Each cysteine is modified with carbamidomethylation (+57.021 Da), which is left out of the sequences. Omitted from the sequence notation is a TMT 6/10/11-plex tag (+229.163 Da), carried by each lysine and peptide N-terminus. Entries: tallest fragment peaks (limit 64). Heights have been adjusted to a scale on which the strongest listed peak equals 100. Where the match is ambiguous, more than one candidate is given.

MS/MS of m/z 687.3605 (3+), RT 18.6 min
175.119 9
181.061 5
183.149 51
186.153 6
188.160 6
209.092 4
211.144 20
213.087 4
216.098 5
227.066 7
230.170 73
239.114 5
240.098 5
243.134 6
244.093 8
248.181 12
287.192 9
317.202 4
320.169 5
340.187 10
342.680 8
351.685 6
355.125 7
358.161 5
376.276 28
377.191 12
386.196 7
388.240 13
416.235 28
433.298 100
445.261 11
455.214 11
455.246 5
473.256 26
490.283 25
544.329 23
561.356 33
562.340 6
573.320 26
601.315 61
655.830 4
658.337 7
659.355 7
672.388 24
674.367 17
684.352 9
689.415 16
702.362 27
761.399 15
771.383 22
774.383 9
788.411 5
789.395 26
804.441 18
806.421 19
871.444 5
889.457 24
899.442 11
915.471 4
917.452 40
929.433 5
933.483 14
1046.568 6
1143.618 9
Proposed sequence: GEGQTSQPLEDQQGK (firm)
PTMs: only the fixed ones | Precursor mass error: +0.4 ppm | Explained intensity: 80% | Bond coverage: 14 of 14 | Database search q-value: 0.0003 | Neutral mass: 2059.060 Da
Fragment matches: 183.149 [internal PL-CO], 211.144 [internal PL], 216.098 [internal SQ], 230.170 [whole tag], 243.134 [internal LE], 244.093 [internal DQ], 287.192 [b1], 340.187 [internal PLE], 358.161 [internal LED], 376.276 [y1], 388.240 [a2], 416.235 [b2], 433.298 [y2], 445.261 [a3], 455.214 [internal PLED], 455.246 [b3-H2O], 473.256 [b3], 544.329 [y3-NH3], 561.356 [y3], 573.320 [a4], 601.315 [b4], 672.388 [y4-NH3], 674.367 [a5], 684.352 [b5-H2O], 689.415 [y4], 702.362 [b5], 761.399 [a6], 771.383 [b6-H2O], 789.395 [b6], 804.441 [y5], 889.457 [a7], 899.442 [b7-H2O], 915.471 [y6-H2O], 917.452 [b7], 933.483 [y6], 1046.568 [y7], 1143.618 [y8]

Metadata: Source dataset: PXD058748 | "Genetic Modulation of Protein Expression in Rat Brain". The sample was taken from Rattus norvegicus. Sample conditions: material: whole brain. Protein digestion was performed with trypsin. MS2 spectra: HCD, acquired on Orbitrap Fusion.